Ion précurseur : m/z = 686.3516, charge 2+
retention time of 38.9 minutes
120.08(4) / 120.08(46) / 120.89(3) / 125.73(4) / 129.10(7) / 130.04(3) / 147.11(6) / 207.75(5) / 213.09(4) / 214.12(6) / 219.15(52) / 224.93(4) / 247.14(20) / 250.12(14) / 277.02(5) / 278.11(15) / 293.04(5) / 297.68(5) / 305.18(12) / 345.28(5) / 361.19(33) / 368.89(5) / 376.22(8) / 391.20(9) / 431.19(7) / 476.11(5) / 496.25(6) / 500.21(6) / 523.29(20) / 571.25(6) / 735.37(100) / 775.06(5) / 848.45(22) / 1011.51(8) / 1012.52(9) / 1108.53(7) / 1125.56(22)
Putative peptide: FVNYIPDFASAK
ID confidence: 0.99
Chemical formula: C66H94N14O18; Calculated monoisotopic mass: 1370.6871 Da; Mass error: +1.2 ppm; Matched intensity: 85%; Bond coverage: 8 of 11; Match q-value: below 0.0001; Species: Flavobacterium johnsoniae; Measured neutral mass: 1370.689 Da
Peak identities:
120.08(4) "?" / 120.08(46) "Imm-F" / 120.89(3) "?" / 125.73(4) "?" / 129.10(7) "y1-H2O" / 130.04(3) "?" / 147.11(6) "y1" / 207.75(5) "?" / 213.09(4) "int(PD)" / 214.12(6) "int(VN)" / 219.15(52) "a2" / 224.93(4) "?" / 247.14(20) "b2" / 250.12(14) "int(NY-CO)" / 277.02(5) "?" / 278.11(15) "int(NY)" / 293.04(5) "?" / 297.68(5) "?" / 305.18(12) "y3" / 345.28(5) "?" / 361.19(33) "b3" / 368.89(5) "?" / 376.22(8) "y4" / 391.20(9) "int(NYI)" / 431.19(7) "int(PDFA)" / 476.11(5) "?" / 496.25(6) "?" / 500.21(6) "?" / 523.29(20) "y5" / 571.25(6) "?" / 735.37(100) "y7" / 775.06(5) "?" / 848.45(22) "y8" / 1011.51(8) "y9" / 1012.52(9) "y9+i" / 1108.53(7) "y10-NH3" / 1125.56(22) "y10"

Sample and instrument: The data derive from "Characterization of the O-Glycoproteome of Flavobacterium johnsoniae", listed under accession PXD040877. The sample under study is from Flavobacterium johnsoniae UW101. The sample: strain: UW101; extract: SDS-PAGE gel bands, trypsin digest. Digestion protease: trypsin. Instrument of acquisition: Orbitrap Fusion Lumos.